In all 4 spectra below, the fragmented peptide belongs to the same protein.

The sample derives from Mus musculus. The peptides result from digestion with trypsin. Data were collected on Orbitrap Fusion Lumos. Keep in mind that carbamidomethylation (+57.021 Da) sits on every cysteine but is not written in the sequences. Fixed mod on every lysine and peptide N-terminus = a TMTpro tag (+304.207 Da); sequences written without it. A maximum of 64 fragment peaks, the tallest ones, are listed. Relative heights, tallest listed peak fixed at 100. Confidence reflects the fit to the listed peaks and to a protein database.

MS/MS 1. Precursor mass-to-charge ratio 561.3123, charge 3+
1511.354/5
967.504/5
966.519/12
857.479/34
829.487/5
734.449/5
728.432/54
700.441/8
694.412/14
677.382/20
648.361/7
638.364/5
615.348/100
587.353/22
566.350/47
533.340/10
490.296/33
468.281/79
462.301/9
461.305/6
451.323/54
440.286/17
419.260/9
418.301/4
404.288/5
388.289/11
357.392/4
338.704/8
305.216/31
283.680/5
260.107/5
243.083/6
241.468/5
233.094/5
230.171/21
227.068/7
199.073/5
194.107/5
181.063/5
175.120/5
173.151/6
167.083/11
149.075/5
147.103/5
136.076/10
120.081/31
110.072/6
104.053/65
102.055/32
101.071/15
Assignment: YFLEMQDK (confidence 0.99)
Fragment ions:
m/z 101.071: immonium Q
m/z 102.055: immonium E
m/z 104.053: immonium M
m/z 120.081: immonium F
m/z 136.076: immonium Y
m/z 260.107: int MQ
m/z 283.680: y2++
m/z 305.216: cleaved tag
m/z 338.704: y3-H2O++
m/z 440.286: a1
m/z 451.323: y1
m/z 468.281: b1
m/z 566.350: y2
m/z 587.353: a2
m/z 615.348: b2
m/z 677.382: y3-NH3
m/z 694.412: y3
m/z 700.441: a3
m/z 728.432: b3
m/z 829.487: a4
m/z 857.479: b4

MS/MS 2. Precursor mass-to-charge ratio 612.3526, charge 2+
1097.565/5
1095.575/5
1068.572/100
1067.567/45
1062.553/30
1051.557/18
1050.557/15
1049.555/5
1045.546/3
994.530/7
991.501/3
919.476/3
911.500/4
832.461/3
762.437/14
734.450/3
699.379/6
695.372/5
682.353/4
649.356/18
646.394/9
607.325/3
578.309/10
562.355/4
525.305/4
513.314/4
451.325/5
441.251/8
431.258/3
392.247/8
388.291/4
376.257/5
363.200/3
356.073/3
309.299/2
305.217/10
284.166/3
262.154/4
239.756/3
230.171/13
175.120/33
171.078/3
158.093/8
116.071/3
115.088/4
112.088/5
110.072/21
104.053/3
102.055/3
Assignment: SGEALVTSR (confidence 0.99)
Fragment ions:
m/z 102.055: immonium E
m/z 112.088: immonium R-NH3
m/z 158.093: y1-NH3
m/z 175.120: y1
m/z 262.154: y2
m/z 305.217: cleaved tag
m/z 363.200: y3
m/z 392.247: b1
m/z 431.258: b2-H2O
m/z 578.309: b3
m/z 646.394: y6
m/z 649.356: b4
m/z 762.437: b5
m/z 832.461: y8

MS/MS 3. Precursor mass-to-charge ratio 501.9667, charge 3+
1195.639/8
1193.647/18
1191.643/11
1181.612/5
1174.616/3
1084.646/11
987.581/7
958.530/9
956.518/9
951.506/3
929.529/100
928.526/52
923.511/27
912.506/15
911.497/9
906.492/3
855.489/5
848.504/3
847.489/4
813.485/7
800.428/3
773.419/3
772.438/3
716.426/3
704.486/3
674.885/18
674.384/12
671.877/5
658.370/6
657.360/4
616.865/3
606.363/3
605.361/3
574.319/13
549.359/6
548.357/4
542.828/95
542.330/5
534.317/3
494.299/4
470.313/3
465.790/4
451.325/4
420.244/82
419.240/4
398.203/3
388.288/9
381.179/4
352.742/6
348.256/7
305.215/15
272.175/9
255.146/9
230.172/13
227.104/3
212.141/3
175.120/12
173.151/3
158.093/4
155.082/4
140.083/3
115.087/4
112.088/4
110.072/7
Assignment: DPGPEKPR (confidence 0.99)
Fragment ions:
m/z 112.088: immonium R-NH3
m/z 158.093: y1-NH3
m/z 175.120: y1
m/z 255.146: y2-NH3
m/z 272.175: y2
m/z 305.215: cleaved tag
m/z 352.742: y3++
m/z 381.179: int PGPE
m/z 420.244: b1
m/z 465.790: y5++
m/z 494.299: y6++
m/z 534.317: y7-NH3++
m/z 542.828: y7++
m/z 574.319: b3
m/z 616.865: b6++
m/z 704.486: y3
m/z 716.426: int GPEK
m/z 813.485: int PGPEK
m/z 1084.646: y7

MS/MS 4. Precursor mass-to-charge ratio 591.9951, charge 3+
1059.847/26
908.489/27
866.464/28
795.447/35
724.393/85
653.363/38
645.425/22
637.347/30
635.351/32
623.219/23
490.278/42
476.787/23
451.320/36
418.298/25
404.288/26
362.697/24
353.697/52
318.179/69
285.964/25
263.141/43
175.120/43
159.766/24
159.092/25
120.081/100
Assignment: NFSAAAAISFPFAR (confidence 0.99)
Fragment ions:
m/z 120.081: immonium F
m/z 175.120: y1
m/z 362.697: y6++
m/z 490.278: y4
m/z 635.351: b3-H2O
m/z 637.347: y5
m/z 653.363: b3
m/z 724.393: b4
m/z 795.447: b5
m/z 866.464: b6
m/z 908.489: y8

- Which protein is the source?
  Microtubule-associated serine/threonine-protein kinase 3 (Mast3, Q3U214).

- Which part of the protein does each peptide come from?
  NFSAAAAISFPFAR (86-99), SGEALVTSR (251-259), YFLEMQDK (260-267), DPGPEKPR (892-899).

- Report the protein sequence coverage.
  The protein has 1321 residues and they cover 39 of them (3%).